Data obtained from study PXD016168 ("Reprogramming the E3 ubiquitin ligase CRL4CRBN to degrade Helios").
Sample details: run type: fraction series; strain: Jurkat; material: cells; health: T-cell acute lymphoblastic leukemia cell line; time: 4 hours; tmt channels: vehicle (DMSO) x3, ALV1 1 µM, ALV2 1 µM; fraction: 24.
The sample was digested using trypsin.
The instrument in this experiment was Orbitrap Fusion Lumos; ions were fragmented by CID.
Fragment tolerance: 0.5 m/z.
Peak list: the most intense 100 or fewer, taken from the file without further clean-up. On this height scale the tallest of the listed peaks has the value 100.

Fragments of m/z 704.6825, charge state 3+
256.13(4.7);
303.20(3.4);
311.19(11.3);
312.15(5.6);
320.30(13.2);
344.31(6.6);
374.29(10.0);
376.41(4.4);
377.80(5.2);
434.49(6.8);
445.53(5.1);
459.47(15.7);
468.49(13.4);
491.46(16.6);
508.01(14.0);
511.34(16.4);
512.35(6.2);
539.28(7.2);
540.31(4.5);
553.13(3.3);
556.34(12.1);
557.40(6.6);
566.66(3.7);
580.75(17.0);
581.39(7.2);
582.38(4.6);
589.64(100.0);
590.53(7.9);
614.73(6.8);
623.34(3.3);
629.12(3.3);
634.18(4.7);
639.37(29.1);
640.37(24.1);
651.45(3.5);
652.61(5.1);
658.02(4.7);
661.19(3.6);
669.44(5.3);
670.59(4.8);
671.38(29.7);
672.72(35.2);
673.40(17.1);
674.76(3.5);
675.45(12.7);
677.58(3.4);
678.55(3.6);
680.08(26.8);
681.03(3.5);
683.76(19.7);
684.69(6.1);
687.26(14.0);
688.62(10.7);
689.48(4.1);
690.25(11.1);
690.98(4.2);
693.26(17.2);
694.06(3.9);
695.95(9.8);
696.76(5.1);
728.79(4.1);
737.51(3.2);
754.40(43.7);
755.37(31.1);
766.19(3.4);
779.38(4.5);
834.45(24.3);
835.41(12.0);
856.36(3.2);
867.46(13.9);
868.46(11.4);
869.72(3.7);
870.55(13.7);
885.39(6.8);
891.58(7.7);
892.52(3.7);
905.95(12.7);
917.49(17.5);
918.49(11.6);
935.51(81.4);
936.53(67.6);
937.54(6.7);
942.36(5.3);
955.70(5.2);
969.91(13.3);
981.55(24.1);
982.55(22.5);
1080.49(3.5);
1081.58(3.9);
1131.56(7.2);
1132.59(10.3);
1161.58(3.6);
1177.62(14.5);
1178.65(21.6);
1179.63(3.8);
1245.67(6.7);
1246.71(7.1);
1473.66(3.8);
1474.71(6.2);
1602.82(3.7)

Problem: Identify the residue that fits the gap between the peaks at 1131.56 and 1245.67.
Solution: The gap equals 114.11 and corresponds to asparagine (N), which has a residue mass of 114.04.

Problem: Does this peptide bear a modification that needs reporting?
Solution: Yes. Mods: a TMT 6/10/11-plex tag on the N-terminus.

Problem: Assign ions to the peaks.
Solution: y2 +QR at 303.20, y3 +A at 374.29, y4 +H at 511.34, y6 +GA at 639.37, y6++ at 320.30, y7 +D at 754.40, y7++ at 377.80, y8 +I at 867.46, y8++ at 434.49, y9 +N at 981.55, y9++ at 491.46, y11 +PV at 1177.62, y11++ at 589.64, b1 +[TMT6plex]-N at 344.31, b3 +PD at 556.34, b4 +D at 671.38, b5 +Y at 834.45, b6 +T at 935.51, b6++ at 468.49, b8 +PV at 1131.56, b9 +N at 1245.67, b9++ at 623.34, b10++ +I at 680.08, b16++ at 969.91, b3-NH3 at 539.28, b6-H2O at 917.49, y4 isotope at 512.35, b5 isotope at 835.41

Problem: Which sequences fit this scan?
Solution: [TMT6plex]-NPDDYTPVNIDGAHAQR
Chance of being right: 0.99

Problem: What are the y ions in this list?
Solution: y2, y3, y4, y6, y7, y8, y9 and y11.

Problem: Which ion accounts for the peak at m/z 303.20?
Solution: m/z 303.20 is y2: the last 2 residues (QR), charge 1+.

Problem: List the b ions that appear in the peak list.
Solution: b1, b3, b4, b5, b6, b8, b9, b10 and b16.

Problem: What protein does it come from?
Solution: Deubiquitinating protein VCPIP1 (VCPIP1, Q96JH7), residues 659 to 675.